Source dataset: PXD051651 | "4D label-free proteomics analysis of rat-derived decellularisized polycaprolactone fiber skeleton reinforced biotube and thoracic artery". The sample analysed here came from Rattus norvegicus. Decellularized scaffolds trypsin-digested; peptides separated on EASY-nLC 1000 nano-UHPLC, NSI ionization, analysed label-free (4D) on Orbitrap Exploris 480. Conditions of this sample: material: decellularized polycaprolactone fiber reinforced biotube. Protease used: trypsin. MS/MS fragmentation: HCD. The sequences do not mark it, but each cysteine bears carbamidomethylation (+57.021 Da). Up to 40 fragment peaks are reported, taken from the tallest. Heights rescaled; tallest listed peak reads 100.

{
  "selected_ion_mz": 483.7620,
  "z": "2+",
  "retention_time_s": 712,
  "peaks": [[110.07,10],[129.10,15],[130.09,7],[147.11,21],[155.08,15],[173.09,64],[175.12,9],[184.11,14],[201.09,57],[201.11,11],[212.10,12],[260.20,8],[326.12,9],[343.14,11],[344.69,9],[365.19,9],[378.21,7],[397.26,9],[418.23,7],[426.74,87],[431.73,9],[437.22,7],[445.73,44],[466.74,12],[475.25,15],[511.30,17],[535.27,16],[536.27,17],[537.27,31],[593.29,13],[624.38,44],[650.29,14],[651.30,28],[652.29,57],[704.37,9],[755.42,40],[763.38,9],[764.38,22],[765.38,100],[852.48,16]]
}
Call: NPMLNHLK (99%)
Formula: C42H71N13O11S
Calculated monoisotopic mass: 965.5117 Da
Error: -2.3 ppm
Bonds covered: 7 of 7
Identified fragments: 110.07 imm. H; 129.10 y1-H2O; 130.09 y1-NH3; 147.11 y1; 184.11 a2; 212.10 b2; 260.20 y2; 326.12 b3-NH3; 343.14 b3; 365.19 LNH internal; 378.21 y6++; 397.26 y3; 426.74 y7++; 475.25 parent-NH3++; 511.30 y4; 593.29 PMLNH internal; 624.38 y5; 755.42 y6; 852.48 y7